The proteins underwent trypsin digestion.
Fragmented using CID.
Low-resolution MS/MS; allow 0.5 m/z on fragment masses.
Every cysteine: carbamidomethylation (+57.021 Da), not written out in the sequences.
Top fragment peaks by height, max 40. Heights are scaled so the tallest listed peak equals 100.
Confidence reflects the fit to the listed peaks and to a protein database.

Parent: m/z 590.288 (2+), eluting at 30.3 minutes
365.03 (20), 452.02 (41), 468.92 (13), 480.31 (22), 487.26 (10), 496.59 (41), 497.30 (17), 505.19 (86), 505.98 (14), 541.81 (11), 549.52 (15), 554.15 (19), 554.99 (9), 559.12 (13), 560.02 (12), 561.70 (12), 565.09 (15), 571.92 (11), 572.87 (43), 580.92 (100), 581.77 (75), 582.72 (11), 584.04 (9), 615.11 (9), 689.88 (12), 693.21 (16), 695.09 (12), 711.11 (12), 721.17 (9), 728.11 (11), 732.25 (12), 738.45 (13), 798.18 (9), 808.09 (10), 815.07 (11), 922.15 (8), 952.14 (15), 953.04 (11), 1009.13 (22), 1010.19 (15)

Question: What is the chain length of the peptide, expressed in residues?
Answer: Number of residues: 11.

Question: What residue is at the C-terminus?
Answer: K = lysine.

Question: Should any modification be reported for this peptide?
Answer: The answer is no.

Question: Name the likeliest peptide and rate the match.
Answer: GLSNDQISSMK (confidence 99%)

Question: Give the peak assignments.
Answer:
580.92 → precursor-H2O^2
505.19 → y(9)^2
452.02 → y(4)
365.03 → y(3)
693.21 → y(6)
565.09 → y(5)
561.70 → y(10)^2
711.11 → b(7)-NH3
728.11 → b(7)
808.09 → y(7)
798.18 → b(8)-NH3
615.11 → b(6)
922.15 → y(8)

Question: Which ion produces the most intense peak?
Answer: The ion precursor-H2O^2 gives the peak at m/z 580.92; it corresponds to the whole peptide after loss of water.